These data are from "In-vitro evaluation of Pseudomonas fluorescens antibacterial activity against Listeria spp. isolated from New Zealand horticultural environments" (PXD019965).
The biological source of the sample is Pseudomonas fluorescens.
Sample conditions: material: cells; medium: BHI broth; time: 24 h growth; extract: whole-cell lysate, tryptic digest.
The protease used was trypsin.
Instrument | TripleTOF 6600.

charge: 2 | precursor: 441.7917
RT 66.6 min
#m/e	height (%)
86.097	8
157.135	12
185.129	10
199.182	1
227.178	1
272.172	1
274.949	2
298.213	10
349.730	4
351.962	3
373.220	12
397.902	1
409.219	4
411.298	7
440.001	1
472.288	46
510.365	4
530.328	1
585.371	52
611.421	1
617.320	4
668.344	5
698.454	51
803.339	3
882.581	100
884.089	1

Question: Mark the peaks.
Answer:
86.097	imm L/I
157.135	a2
185.129	b2
199.182	LL-CO internal
227.178	LL internal
272.172	y2
298.213	b3
349.730	y6^2
373.220	y3
411.298	b4
472.288	y4
510.365	b5
585.371	y5
611.421	b6
698.454	y6
882.581	parent

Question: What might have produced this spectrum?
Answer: ALLLVTPR
Confidence in the match: secure
Not ruled out: none found

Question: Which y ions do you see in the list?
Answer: y2, y3, y4, y5 and y6.

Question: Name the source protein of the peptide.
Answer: ATP-dependent RNA helicase DeaD (deaD, A0A5E6S573), residues 345 to 352; the same sequence is also encoded elsewhere (other genes: 4).